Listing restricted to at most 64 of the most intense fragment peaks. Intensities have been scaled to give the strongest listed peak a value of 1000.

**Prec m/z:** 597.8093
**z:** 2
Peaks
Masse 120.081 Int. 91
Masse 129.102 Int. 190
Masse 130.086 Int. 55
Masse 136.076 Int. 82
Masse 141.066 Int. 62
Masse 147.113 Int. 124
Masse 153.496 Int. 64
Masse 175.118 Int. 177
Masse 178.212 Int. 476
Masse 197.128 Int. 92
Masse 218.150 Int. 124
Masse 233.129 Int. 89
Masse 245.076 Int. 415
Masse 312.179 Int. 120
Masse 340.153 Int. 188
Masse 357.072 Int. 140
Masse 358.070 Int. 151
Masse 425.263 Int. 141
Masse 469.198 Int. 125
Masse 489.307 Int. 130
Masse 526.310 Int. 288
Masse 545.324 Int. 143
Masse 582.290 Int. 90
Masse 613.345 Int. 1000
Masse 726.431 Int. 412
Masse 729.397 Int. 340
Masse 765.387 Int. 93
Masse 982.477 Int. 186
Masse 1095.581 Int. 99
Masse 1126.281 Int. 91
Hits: {"[-17.0265]-QLDELSTIHR": "firm"}
Mass error: -0.0 ppm
Bonds covered: 7 of 9
Order not shown by the fragments: Q1-D3
Peak assignments: y(1) at 175.118, y(2) at 312.179, y(3) at 425.263, y(4) at 526.310, y(5) at 613.345, y(6) at 726.431, b(3) at 340.153, b(4) at 469.198, a(2) at 197.128, internal DE at 245.076

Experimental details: Species in the dataset: Spodoptera frugiperda and Trichoplusia ni. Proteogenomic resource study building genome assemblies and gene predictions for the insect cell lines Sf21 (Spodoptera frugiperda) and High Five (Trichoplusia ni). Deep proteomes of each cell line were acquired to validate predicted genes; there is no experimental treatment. The protein sample was treated with trypsin for digestion. Fragment peaks have been charge-reduced to 1+ wherever their charge could be determined.